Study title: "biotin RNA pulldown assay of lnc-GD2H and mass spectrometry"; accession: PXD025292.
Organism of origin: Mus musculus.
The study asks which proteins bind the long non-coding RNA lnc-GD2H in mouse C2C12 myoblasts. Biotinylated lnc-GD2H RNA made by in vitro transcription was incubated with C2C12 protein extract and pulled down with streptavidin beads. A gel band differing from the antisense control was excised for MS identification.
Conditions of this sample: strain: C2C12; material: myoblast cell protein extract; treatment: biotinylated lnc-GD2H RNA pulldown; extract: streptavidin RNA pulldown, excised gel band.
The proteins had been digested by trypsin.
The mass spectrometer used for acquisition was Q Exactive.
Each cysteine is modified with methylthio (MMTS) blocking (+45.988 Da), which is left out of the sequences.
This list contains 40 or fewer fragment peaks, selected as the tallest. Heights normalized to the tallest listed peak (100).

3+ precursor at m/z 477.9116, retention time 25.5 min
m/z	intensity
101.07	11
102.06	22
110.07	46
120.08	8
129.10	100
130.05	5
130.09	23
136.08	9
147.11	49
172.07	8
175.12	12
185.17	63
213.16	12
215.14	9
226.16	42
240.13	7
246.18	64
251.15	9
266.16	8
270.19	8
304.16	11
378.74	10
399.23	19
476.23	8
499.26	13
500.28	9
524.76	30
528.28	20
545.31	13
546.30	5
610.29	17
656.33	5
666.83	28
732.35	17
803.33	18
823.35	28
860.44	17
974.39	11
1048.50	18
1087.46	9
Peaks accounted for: 147.11: y1 +K, 246.18: y2 +V, 823.35: y7, 476.23: y8^2+ +K, 1048.50: y9 +P, 524.76: y9^2+, 610.29: y11^2+ +GN, 666.83: y12^2+ +L, 213.16: b2 +VL, 129.10: y1-H2O, 130.09: y1-NH3, 185.17: a2, 172.07: GN internal, 226.16: PK internal, 102.06: E immonium
Suggested sequence: VLGNPKSDEMN(+0.98)VK [0.95]
Modified residues: deamidation on N11; Chemical formula: C60H102N16O22S; Monoisotopic mass: 1430.7075 Da; Error: +3.8 ppm; Share of listed intensity explained: 63%; Bond coverage: 7 of 12; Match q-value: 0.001; Protein match: Myosin light polypeptide 6 (Myl6, Q60605); Position in protein: 51-63; Order taken from the database: G3-N4, S7-N11